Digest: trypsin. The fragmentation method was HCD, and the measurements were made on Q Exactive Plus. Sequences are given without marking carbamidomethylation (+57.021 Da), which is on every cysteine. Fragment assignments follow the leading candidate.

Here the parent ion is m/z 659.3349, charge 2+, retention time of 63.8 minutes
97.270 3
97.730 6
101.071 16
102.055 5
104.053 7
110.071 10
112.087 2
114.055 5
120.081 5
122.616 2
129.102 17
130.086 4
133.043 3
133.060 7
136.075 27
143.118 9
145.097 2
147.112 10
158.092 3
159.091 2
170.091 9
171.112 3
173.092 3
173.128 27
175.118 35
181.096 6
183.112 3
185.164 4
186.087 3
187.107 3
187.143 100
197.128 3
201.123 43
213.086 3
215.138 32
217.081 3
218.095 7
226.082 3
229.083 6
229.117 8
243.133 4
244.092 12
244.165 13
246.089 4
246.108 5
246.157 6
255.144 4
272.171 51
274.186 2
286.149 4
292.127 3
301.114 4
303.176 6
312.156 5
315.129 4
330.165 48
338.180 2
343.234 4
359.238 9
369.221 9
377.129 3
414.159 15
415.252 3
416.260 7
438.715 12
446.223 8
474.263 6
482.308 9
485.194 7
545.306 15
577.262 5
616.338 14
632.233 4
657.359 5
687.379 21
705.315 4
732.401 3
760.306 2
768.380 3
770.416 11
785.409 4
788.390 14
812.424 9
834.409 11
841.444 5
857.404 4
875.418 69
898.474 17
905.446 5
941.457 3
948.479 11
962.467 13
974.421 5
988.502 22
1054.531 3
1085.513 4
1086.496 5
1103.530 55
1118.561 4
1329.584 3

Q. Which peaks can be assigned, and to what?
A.
- a2, 187.143
- y7, 875.418
- y9, 1103.530
- b3, 330.165
- int IS, 201.123
- y1, 175.118
- b2, 215.138
- int IS-CO, 173.128
- y8, 988.502
- immonium Q, 101.071
- y4, 545.306
- y6, 788.390
- int EN, 244.092
- int LD, 229.117
- y3, 416.260
- y2, 303.176
- b3-H2O, 312.156
- immonium E, 102.055
- y9-NH3, 1086.496
- y2-NH3, 286.149
- int EI, 243.133
- y9-H2O, 1085.513
- y7-H2O, 857.404
- y1-NH3, 158.092
- b2-H2O, 197.128
- int IS-H2O, 183.112
- int SE, 217.081
- int EN-H2O, 226.082
- immonium R-NH3, 112.087

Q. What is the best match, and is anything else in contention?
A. TLDISENEIQR, 99%